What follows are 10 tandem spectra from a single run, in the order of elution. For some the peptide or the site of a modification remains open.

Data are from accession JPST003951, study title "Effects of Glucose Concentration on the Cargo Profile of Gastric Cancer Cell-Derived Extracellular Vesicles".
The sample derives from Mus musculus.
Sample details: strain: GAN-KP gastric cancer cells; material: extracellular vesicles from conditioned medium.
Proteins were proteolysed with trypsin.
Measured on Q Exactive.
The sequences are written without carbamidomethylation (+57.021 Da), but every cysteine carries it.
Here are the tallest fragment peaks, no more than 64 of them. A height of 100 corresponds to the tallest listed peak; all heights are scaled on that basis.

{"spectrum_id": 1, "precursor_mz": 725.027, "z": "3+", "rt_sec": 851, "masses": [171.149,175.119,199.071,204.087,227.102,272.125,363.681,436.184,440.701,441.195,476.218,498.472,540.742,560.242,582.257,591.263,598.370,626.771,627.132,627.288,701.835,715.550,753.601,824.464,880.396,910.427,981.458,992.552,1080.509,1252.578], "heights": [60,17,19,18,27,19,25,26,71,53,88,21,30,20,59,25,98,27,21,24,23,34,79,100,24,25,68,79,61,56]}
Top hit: SSARPEHDAETPAPEPVAGVR (confidence 0.90)
Mods: none
Peak labels:
ion	m/z
y1+	175.119
internal PE	227.102
b8++	440.701
b9++	476.218
b10++	540.742
b11-H2O++	582.257
b11++	591.263
y6+	598.370
y8+	824.464
b8+	880.396
y10+	992.552

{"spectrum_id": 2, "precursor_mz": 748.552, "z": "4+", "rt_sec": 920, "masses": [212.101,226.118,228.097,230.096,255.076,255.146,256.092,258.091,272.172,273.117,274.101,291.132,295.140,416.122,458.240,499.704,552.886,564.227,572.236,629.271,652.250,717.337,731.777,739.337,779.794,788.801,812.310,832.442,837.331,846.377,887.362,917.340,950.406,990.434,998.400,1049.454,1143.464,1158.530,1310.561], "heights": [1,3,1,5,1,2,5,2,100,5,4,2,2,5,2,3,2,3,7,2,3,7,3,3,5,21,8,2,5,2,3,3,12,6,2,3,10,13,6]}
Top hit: DGTCPPVHHGCEDNPCPAGSECVADPR (confidence 0.90)
Mods: only the fixed ones
Peak labels:
ion	m/z
internal PAG	226.118
internal CP-CO	230.096
y2-NH3+	255.146
b3-H2O+	256.092
internal CP	258.091
y2+	272.172
b3+	274.101
b4-H2O+	416.122
y4+	458.240
y6+	717.337
b13++	731.777
b14-H2O++	779.794
b14++	788.801
b22+++	812.310
b15++	837.331
y7+	846.377
y16++	887.362
b16++	917.340
y9+	990.434
y11+	1158.530

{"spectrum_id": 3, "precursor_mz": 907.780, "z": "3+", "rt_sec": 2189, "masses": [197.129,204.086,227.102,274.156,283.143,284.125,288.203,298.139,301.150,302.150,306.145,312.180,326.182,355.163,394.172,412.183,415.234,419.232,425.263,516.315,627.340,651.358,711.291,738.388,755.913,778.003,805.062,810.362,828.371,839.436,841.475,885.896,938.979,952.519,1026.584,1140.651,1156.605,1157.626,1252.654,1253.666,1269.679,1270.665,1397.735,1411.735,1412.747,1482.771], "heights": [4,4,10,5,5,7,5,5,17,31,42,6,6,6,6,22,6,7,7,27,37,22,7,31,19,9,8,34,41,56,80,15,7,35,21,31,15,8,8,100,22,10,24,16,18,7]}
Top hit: VPAEGSEGTPEGQAGTPGFLTSPELHR (confidence 0.90)
Mods: none
Peak labels:
ion	m/z
b2+	197.129
internal PE	227.102
internal PEG	284.125
internal PAE	298.139
internal PGF	302.150
y2+	312.180
y5++	326.182
internal PAEG	355.163
internal PEGQ	412.183
internal PGFL	415.234
internal GFLT	419.232
y3+	425.263
y11++	627.340
y5+	651.358
y6+	738.388
b9-H2O+	810.362
b9+	828.371
y7+	839.436
y18-NH3++	938.979
y8+	952.519
y10+	1156.605
y11+	1253.666
y13+	1411.735
y13+ M+1	1412.747
y14+	1482.771

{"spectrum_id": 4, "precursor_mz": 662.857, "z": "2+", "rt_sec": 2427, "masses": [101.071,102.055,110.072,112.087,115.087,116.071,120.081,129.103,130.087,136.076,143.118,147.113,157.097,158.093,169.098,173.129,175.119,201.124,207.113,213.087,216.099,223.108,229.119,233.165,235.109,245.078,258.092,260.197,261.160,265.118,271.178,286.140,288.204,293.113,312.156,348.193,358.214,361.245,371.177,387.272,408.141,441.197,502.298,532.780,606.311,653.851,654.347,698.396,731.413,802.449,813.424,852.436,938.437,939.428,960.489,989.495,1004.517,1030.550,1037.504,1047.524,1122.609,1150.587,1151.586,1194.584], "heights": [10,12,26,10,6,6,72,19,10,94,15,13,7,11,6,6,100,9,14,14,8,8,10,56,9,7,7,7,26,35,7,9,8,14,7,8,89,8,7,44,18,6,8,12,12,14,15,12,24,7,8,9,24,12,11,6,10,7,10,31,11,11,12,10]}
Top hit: IFSFDGRDVLR (confidence 0.99)
Mods: none
Peak labels:
ion	m/z
imm. R-NH3	112.087
imm. F	120.081
y1-NH3+	158.093
y1+	175.119
internal FS-CO	207.113
a2+	233.165
internal FS	235.109
b2+	261.160
y2-NH3+	271.178
y2+	288.204
b3+	348.193
y6++	358.214
y3+	387.272
y4+	502.298
y9++	532.780
y10++	606.311
parent-H2O++	653.851
parent-NH3++	654.347
y6-NH3+	698.396
y7-NH3+	813.424
b8+	938.437
y8-NH3+	960.489
b9+	1037.504
y9-NH3+	1047.524
b10+	1150.587
b10+ M+1	1151.586
y10-NH3+	1194.584

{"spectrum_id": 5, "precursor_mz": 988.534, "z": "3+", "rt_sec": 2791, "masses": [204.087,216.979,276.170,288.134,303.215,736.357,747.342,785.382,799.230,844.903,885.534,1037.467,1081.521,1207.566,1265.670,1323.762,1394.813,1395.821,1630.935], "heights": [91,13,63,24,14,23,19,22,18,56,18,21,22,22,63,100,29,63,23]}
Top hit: ASFKPAEDLCTLHVAPILDNQAVAVKR (confidence 0.60)
Peak labels:
ion	m/z
internal FK	276.170
b3-H2O+	288.134
y2+	303.215
b14++	785.382
y8+	885.534
y23++	1265.670
y12+	1323.762
y13+	1394.813
y15+	1630.935

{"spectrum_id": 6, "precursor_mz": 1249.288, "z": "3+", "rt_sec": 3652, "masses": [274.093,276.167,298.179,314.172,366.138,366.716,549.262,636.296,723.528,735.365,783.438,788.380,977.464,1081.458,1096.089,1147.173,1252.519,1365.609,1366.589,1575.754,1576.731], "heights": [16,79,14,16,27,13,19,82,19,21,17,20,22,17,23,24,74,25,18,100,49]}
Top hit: DVVAQESLLDGGNKVVIGGFGDPLICDNQVSTGDTR (confidence 0.90)
Mods: only the fixed ones
Peak labels:
ion	m/z
y2+	276.167
b3+	314.172
y5+	549.262
y6+	636.296
y7+	735.365
y14++	788.380
y9+	977.464
y11+	1252.519
y12+	1365.609
y14+	1575.754

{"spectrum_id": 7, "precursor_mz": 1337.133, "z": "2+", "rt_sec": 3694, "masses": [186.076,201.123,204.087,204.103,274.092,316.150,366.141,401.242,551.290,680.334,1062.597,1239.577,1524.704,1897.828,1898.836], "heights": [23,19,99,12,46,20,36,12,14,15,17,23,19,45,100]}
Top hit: SLDIFTVGGSGDGEVTNSAWETFQR (confidence 0.90)
Mods: none
Peak labels:
ion	m/z
b2+	201.123
b3+	316.150
y4+	551.290
y5+	680.334
y10+	1239.577
y13+	1524.704
y18+	1897.828
y18+ M+1	1898.836

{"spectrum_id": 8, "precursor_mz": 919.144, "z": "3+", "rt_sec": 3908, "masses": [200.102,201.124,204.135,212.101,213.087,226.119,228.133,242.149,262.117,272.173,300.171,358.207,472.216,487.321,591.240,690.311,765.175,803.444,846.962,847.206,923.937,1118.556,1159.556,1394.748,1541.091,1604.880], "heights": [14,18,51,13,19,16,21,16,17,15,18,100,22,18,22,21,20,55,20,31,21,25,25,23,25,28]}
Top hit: DPSSGFVFNLSPLNDSAQGHVVLGIGK (confidence 0.90)
Mods: none
Peak labels:
ion	m/z
y2+	204.135
b2+	213.087
internal GIG	228.133
y5+	487.321
b6+	591.240
b7+	690.311
y14+	1394.748
y16+	1604.880

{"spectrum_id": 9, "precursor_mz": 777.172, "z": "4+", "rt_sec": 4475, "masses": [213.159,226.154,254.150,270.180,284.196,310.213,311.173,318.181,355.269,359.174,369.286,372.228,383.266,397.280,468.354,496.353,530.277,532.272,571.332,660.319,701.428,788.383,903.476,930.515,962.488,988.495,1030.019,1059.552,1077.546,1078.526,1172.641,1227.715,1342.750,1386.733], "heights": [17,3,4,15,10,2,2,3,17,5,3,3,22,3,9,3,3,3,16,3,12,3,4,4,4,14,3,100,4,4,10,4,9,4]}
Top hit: GIFSIQPSTGAITVRSAEGLDFETSPRLR (confidence 0.40); else VLGIIPSTTGPSQQTFTSFQPRTATVTIR at M+1 (confidence 0.20)
Different peptides fit this precursor.
Peak labels, taking the likeliest candidate:
ion	m/z
b3+	318.181
b10+	988.495
b11+	1059.552
b12+	1172.641

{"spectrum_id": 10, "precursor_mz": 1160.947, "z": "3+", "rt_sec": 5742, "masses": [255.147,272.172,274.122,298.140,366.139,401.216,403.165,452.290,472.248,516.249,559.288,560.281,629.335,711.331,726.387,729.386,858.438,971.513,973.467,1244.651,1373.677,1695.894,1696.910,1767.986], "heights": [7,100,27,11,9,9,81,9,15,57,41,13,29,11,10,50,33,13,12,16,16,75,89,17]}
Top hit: ICELLPEAAINDVYLAPLLQCLIEGLSAEPR (confidence 0.90)
Mods: only the fixed ones
Peak labels:
ion	m/z
y2-NH3+	255.147
y2+	272.172
b2+	274.122
internal PEA	298.140
y3+	401.216
b3+	403.165
internal PLLQ	452.290
y4+	472.248
b4+	516.249
y5+	559.288
b5+	629.335
b6+	726.387
y7+	729.386
y8+	858.438
y9+	971.513
y11+	1244.651
y15+	1695.894
y15+ M+1	1696.910